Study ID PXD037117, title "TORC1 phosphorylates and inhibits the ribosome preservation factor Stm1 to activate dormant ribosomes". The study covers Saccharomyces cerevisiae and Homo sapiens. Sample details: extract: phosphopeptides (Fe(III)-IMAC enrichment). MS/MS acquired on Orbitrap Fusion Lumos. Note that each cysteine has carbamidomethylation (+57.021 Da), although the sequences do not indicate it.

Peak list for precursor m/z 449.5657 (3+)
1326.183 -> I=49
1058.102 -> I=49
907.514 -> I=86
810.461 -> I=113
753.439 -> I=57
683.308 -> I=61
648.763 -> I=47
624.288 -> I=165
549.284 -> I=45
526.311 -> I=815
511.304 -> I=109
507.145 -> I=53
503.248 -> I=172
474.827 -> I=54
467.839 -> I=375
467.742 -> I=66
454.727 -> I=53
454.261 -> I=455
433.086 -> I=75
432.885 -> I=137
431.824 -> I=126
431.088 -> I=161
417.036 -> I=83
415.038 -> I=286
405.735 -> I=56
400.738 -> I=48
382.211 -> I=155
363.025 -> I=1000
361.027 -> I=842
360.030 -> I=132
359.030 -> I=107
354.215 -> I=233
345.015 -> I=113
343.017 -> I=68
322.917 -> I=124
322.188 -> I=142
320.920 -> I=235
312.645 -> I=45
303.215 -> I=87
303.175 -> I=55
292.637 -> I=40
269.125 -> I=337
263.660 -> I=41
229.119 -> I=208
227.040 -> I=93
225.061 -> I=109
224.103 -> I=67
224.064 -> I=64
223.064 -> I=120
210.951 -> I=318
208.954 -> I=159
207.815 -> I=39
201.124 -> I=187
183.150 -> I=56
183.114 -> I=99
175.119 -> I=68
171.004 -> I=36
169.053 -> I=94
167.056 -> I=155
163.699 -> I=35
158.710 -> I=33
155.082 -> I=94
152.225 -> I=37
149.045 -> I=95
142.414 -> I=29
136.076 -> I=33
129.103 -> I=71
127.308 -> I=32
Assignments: 175.119 y(1) +R | 303.215 y(2) +K | 624.288 y(5) +PGS(+79.97) | 312.645 y(5)++ | 454.727 y(8)++ +GNL | 503.248 y(9)++ +P | 229.119 b(2) +LD | 526.311 y(5)-H3PO4 | 263.660 y(5)-H3PO4++ | 753.439 y(7)-H3PO4 | 810.461 y(8)-H3PO4 | 405.735 y(8)-H3PO4++ | 907.514 y(9)-H3PO4 | 454.261 y(9)-H3PO4++ | 201.124 a(2) | 269.125 internal-PGN | 382.211 internal-LPGN
Proposed peptides: {"LDLPGNLPGS(+79.97)KR": "almost certain, 99%"}
Modified residues: phosphorylation on S10
Formula: C55H96N17O20P
Calculated mass: 1345.6755 Da
Precursor error: -0.2 ppm
Neutral mass: 1345.675 Da
Stretches of unproven order: L1-D2, G5-L7, P8-S10